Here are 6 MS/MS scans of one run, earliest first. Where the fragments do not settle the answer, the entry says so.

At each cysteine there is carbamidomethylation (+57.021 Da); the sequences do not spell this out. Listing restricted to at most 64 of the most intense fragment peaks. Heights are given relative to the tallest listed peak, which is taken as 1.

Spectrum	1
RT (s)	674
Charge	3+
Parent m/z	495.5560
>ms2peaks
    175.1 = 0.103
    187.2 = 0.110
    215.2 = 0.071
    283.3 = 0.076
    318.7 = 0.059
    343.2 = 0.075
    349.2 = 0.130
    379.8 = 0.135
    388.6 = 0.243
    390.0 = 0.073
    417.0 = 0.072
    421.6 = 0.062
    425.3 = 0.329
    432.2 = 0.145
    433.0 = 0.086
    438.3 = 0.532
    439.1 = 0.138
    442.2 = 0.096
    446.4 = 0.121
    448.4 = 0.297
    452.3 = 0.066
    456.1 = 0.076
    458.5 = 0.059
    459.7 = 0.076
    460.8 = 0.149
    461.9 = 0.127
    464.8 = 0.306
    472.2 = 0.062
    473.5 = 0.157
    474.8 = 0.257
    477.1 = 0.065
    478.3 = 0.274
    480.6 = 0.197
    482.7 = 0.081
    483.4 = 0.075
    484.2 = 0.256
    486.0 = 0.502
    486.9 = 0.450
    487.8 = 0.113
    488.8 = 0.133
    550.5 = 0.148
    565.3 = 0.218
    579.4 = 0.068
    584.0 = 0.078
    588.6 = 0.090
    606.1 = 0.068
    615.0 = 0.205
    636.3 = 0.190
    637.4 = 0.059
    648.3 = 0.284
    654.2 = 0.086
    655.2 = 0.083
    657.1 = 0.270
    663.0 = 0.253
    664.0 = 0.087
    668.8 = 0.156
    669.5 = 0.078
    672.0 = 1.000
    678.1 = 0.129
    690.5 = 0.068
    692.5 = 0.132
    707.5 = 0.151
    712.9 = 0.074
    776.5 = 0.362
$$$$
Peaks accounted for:
672.0 → y12^2
425.3 → b8^2
648.3 → b6-17
478.3 → y4
474.8 → y9^2
565.3 → y5
615.0 → y11^2
636.3 → y6
707.5 → y13^2 or y7
460.8 → b9^2
550.5 → y10^2
349.2 → y3
175.1 → y1
283.3 → y5^2
390.0 → b7^2
637.4 → y6 13C
318.7 → y6^2
Assignment: AANEEQLAASESSR + a sodium ion in place of a proton (+21.982 Da) (site open)
Posterior probability: 90%
Source protein: C2 domain-containing protein (Tb04.29M18.770, Q583I5)

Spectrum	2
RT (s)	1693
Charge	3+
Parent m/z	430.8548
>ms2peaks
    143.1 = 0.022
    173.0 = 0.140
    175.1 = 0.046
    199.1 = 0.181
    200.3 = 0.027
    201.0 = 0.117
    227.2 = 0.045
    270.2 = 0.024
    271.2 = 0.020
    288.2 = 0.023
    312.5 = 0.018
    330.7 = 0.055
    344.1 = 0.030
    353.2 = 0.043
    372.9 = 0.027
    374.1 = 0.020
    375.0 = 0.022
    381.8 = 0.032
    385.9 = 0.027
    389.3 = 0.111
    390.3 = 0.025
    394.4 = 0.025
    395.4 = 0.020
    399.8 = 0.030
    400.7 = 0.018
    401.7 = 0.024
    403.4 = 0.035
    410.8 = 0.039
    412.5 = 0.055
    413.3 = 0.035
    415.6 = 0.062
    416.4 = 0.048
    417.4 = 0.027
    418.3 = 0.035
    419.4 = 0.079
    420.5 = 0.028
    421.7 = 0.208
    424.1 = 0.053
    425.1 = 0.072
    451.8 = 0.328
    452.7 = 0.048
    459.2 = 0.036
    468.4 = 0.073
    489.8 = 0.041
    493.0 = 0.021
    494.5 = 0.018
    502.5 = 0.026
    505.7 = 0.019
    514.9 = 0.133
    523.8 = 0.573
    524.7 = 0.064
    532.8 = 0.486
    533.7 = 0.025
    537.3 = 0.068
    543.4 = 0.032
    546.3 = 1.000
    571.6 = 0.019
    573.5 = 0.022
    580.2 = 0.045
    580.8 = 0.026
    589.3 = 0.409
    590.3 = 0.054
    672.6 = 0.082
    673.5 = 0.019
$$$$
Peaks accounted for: nothing assigned
Assignment: no reliable match

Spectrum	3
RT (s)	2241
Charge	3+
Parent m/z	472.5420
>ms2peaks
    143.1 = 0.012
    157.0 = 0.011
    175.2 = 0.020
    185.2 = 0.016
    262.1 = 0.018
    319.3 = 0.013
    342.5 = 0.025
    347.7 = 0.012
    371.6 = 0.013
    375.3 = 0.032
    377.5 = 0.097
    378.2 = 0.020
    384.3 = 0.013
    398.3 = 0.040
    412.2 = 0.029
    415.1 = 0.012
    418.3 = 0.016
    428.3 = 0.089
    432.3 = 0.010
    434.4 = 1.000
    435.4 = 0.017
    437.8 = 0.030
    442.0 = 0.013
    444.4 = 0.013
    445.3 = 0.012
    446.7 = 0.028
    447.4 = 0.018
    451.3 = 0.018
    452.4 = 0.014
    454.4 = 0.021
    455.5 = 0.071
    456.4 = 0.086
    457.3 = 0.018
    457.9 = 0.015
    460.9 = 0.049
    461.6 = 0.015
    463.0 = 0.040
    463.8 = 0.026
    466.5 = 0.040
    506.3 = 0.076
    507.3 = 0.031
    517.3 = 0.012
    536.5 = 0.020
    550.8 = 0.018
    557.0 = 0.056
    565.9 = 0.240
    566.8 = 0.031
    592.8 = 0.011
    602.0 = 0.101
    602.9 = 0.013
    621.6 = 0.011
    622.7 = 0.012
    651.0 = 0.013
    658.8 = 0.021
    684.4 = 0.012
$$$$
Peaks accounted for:
565.9 → y10^2
506.3 → y4
375.3 → y3
507.3 → y4 13C
Assignment: DGIPSSSVEMLSR plus a calcium ion in place of two protons (+37.947 Da), site not determined
Posterior probability: 90%
Source protein: Uncharacterized protein (Tb11.01.6620, Q381T7)

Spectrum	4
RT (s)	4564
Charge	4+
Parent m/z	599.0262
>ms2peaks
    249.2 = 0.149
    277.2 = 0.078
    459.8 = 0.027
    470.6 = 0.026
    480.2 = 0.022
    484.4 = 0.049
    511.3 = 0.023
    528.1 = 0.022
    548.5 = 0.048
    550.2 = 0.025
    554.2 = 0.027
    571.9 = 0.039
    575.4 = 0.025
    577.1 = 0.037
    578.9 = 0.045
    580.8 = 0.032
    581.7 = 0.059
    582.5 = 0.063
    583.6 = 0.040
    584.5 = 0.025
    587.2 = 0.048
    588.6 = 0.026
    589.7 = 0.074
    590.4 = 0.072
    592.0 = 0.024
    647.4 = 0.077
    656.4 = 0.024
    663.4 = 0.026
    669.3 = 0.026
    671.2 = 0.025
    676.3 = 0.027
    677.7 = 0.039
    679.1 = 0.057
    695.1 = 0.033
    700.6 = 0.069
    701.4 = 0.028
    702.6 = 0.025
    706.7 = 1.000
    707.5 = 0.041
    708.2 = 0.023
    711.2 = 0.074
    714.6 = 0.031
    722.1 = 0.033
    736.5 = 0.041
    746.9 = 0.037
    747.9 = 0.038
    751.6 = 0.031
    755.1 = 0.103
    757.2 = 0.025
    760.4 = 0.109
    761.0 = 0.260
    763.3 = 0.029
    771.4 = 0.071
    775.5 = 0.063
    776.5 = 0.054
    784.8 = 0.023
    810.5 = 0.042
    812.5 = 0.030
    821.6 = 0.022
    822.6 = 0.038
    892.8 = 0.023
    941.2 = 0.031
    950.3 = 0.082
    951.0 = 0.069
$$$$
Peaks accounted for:
249.2 → a2
760.4 → b14^2
950.3 → y17^2
277.2 → b2
647.4 → y5
775.5 → y6
484.4 → y4
Assignment: LYSMDAATLSTLDVVQYYSSK and a calcium ion in place of two protons (+37.947 Da), position not fixed by the fragments
Posterior probability: 40%

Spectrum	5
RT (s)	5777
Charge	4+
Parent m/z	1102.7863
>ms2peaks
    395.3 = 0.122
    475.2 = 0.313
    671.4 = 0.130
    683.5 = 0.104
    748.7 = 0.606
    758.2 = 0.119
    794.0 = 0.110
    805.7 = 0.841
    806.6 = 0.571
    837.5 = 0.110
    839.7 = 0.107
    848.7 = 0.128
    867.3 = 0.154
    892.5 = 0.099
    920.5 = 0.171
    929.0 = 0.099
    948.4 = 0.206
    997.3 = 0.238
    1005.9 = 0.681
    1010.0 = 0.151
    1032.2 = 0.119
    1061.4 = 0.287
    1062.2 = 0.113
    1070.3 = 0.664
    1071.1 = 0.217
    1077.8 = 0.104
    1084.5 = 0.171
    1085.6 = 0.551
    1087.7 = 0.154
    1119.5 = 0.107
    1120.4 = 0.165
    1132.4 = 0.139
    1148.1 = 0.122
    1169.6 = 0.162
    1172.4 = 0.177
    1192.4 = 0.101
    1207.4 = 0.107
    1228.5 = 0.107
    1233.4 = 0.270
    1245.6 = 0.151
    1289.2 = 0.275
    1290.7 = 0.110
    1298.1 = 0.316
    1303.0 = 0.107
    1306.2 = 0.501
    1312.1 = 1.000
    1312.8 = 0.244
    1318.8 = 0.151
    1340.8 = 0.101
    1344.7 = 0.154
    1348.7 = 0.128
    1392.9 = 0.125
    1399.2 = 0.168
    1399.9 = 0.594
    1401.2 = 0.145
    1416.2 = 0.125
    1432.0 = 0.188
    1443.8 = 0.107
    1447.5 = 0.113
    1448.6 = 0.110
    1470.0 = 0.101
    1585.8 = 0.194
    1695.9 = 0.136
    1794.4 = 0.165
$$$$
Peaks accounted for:
1312.1 → y36^3
805.7 → y7
1005.9 → y18^2
1070.3 → y29^3
748.7 → y13^2
1399.9 → b26^2
1085.6 → b20^2
1298.1 → y23^2
475.2 → b4
1289.2 → y23-18^2
1585.8 → b15
1120.4 → y20^2
671.4 → b6
Assignment: NFNVPVGQCGQTVIAEVENLVEN(+0.98)GDIDPDEVHLPGVYVDR
Posterior probability: 70%
Next best: NFNVPVGQCGQTVIAEVENLVENGDIDPDEVHLPGVYVDR with an M+1 precursor [20%]
Source protein: Succinyl-CoA:3-ketoacid-coenzyme A transferase (Tb11.02.0290, Q386P1)

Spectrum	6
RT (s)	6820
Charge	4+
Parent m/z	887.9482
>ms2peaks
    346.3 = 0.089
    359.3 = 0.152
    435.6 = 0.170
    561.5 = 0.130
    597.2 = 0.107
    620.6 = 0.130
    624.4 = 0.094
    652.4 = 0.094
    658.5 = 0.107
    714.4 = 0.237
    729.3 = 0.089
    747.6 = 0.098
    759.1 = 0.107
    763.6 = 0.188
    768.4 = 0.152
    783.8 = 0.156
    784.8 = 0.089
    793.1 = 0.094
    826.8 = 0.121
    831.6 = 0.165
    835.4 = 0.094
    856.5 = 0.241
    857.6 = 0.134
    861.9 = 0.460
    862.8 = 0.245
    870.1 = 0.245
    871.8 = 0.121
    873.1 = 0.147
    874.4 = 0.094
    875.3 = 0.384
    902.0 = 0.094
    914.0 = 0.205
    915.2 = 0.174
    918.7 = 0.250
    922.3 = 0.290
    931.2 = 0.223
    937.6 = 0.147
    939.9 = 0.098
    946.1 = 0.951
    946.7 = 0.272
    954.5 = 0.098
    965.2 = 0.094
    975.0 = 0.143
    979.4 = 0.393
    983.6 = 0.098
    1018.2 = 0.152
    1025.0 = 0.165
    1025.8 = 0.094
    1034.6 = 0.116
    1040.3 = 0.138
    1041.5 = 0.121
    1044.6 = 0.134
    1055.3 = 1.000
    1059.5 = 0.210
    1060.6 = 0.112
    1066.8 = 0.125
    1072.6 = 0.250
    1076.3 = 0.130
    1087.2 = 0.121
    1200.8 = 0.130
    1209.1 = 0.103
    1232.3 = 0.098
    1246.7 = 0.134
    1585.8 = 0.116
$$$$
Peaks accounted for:
1055.3 → y29^3
946.1 → y26^3
861.9 → y17^2
918.7 → y18^2
714.4 → b7
1059.5 → y10
914.0 → b16^2
359.3 → a4
1076.3 → y20^2 or b20-18^2
826.8 → y16^2
1060.6 → y10 13C
658.5 → y6
Assignment: TEGVDLVFTDDALWEIASIAAHINSTVQNIGAR, carrying a sodium ion in place of a proton (+21.982 Da) at an undetermined site
Posterior probability: 40%

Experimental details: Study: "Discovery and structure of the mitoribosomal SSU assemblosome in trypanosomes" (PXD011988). The sample material stems from Trypanosoma brucei brucei TREU927. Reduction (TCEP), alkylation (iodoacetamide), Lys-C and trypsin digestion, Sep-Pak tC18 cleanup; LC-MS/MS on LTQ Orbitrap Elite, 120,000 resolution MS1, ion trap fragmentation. Proteins were cut into peptides with trypsin. The instrument in this experiment was LTQ Orbitrap Elite. Fragments were measured at unit resolution, so match them within 0.5 m/z.